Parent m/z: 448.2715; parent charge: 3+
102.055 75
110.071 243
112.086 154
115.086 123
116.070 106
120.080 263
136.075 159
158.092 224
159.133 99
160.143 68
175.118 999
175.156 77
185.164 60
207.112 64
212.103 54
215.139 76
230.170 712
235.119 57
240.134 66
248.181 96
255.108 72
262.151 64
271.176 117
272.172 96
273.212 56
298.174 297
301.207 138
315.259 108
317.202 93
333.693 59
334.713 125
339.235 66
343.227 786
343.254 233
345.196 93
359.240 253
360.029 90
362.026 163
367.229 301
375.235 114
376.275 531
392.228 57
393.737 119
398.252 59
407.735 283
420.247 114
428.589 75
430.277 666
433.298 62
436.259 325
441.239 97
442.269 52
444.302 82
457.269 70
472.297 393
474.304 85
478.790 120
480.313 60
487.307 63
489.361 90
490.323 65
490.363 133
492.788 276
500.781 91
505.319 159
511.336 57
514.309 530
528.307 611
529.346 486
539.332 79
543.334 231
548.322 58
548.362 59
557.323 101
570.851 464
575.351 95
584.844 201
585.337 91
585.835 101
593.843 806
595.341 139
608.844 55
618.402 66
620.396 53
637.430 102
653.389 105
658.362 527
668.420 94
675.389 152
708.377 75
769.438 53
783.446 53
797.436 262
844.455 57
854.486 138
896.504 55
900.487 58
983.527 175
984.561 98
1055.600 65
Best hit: (tmt)-LEADRVAALR
Confidence: very strong
Elemental formula: C55[13C]4H104N17[15N]O17 | Monoisotopic mass: 1341.7931 Da | Explained intensity: 52% | Bonds covered: 9 of 9 | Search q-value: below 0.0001 | Source protein: FERM domain-containing protein (EZR, A0ABI7YAY9) | Position in protein: 389-398 | Measured neutral mass: 1341.793 Da
Peak identities: 175.118 (y1 +R); 359.240 (y3 +AL); 430.277 (y4 +A); 529.346 (y5 +V); 343.227 (y6++ +R); 436.259 (y8++ +AD); 500.781 (y9++ +E); 343.254 (b1 +(tmt)-L); 472.297 (b2 +E); 543.334 (b3 +A); 658.362 (b4 +D); 407.735 (b5++ +R); 457.269 (b6++ +V); 984.561 (b7 +A); 492.788 (b7++); 1055.600 (b8 +A); 528.307 (b8++); 584.844 (b9++ +L); 158.092 (y1-NH3); 271.176 (y2-NH3); 668.420 (y6-NH3); 334.713 (y6-NH3++); 783.446 (y7-NH3); 392.228 (y7-NH3++); 854.486 (y8-NH3); 983.527 (y9-NH3); 797.436 (b5-NH3); 896.504 (b6-NH3); 315.259 (a1); 444.302 (a2); 442.269 (p-H2O+++); 398.252 (internal-RVAA); 102.055 (imm(E)); 112.086 (imm(R-NH3)); 230.170 (cleaved tag)

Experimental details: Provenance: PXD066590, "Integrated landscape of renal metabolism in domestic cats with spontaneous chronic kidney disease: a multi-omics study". The sample material stems from Felis catus. Sample details: material: kidney cortex. Proteolysis: trypsin. Instrument | Orbitrap Fusion Lumos.